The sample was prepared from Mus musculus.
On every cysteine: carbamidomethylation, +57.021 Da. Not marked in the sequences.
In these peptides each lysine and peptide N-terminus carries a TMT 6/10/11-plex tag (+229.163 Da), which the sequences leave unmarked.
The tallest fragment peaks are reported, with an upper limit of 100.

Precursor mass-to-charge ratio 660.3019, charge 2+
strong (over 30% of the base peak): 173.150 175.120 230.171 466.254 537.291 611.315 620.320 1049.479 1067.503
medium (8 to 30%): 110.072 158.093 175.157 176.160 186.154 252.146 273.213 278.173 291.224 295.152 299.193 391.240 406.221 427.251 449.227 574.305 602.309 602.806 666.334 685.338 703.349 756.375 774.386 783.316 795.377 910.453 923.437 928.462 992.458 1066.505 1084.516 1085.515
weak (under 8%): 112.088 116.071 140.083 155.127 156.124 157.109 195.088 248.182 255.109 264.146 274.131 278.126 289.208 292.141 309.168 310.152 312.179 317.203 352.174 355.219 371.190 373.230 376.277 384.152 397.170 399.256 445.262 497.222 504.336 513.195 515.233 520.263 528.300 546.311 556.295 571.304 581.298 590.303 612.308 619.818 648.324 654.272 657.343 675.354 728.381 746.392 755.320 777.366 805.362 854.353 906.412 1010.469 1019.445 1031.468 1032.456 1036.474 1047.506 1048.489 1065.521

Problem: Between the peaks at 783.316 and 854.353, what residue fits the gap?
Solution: It works out to 71.037, which fits alanine (A) (residue mass 71.037).

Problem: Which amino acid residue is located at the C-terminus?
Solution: R, arginine.

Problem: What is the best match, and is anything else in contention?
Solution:
1. S(+79.97)QEEAPGHR [99%]

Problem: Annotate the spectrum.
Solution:
  110.072 immonium H
  112.088 immonium R-17
  157.109 y(1)-18
  158.093 y(1)-17
  175.120 y(1)
  230.171 intact tag
  292.141 internal PGH
  295.152 y(2)-17
  312.179 y(2)
  352.174 y(3)-17
  397.170 b(1)
  427.251 b(2)-98
  449.227 y(4)-17
  466.254 y(4)
  520.263 y(5)-17
  537.291 y(5)
  556.295 b(3)-98
  611.315 precursor-98^2
  648.324 y(6)-18
  654.272 b(3)
  666.334 y(6)
  685.338 b(4)-98
  755.320 a(4)
  756.375 b(5)-98
  777.366 y(7)-18
  783.316 b(4)
  795.377 y(7)
  854.353 b(5)
  906.412 y(8)-17
  910.453 b(7)-98
  923.437 y(8)
  1047.506 b(8)-98

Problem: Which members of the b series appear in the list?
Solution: b1, b3, b4 and b5.

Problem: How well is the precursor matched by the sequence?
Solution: Since the calculated m/z is 660.3008, the error works out to +1.7 ppm.

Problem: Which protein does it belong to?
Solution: Neurosecretory protein VGF (Vgf, Q0VGU4), residues 423 to 431.